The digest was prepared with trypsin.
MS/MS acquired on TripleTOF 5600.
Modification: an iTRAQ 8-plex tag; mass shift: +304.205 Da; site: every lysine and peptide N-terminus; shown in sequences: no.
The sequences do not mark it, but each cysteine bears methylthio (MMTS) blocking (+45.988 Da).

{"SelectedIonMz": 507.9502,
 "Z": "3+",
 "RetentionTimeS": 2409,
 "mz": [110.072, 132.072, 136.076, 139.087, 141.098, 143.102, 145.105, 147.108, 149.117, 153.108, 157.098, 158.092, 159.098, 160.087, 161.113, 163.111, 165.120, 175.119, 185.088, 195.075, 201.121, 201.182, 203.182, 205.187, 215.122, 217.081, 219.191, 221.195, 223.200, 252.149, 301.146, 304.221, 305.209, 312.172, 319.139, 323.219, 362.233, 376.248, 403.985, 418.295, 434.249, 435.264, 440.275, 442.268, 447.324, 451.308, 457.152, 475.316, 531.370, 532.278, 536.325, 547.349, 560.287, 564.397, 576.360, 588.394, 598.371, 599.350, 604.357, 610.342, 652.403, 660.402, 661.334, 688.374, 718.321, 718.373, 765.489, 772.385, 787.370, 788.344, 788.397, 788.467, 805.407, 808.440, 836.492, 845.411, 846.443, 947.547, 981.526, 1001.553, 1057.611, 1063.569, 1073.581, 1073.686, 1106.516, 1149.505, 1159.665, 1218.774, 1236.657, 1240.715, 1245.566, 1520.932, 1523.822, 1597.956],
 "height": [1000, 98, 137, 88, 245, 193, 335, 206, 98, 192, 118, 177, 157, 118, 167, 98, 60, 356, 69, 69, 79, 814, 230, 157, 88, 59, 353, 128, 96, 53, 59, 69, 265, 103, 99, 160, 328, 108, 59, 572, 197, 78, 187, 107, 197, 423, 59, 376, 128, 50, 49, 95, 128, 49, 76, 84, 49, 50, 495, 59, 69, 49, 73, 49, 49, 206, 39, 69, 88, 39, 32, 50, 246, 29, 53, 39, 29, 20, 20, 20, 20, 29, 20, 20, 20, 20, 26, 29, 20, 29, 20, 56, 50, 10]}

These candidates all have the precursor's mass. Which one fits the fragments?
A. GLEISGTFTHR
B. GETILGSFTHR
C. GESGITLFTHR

A (GLEISGTFTHR). The b and y ion matches total 9 for A, 4 for B and 4 for C.

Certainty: very high, 99%
Ion assignments: 175.119 (y1) | 312.172 (y2) | 560.287 (y4) | 661.334 (y5) | 718.373 (y6) | 805.407 (y7) | 362.233 (b1) | 475.316 (b2) | 604.357 (b3) | 158.092 (y1-NH3) | 787.370 (y7-H2O) | 447.324 (a2) | 576.360 (a3) | 110.072 (H immonium) | 305.209 (intact tag)